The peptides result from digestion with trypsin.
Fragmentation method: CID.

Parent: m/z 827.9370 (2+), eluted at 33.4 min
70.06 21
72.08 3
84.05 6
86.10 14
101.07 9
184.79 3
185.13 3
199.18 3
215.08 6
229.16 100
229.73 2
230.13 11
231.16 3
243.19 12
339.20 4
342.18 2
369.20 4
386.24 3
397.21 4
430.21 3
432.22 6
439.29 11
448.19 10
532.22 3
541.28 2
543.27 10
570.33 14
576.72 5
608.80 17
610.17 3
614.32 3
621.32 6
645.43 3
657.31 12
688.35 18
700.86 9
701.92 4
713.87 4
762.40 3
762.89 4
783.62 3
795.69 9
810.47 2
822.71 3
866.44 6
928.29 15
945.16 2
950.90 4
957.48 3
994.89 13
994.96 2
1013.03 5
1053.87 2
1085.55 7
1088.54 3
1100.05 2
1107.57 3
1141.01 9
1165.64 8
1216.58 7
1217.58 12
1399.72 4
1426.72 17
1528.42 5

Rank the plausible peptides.
YHFPEGLLQMPIPL - high, 99%

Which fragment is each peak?
- P immonium, 70.06
- E-H2O immonium, 84.05
- L/I immonium, 86.10
- Q immonium, 101.07
- y2, 229.16
- int PEGL, 397.21
- y4, 439.29
- b3, 448.19
- b9++, 543.27
- y5, 570.33
- b10++, 608.80
- b11++, 657.31
- b12++, 713.87
- b13++, 762.40
- b8, 957.48
- b9, 1085.55
- b10, 1216.58
- b12, 1426.72

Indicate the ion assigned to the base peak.
The m/z 229.16 peak is y2, meaning the last 2 residues (PL), charge 1+.

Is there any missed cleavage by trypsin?
No missed cleavages.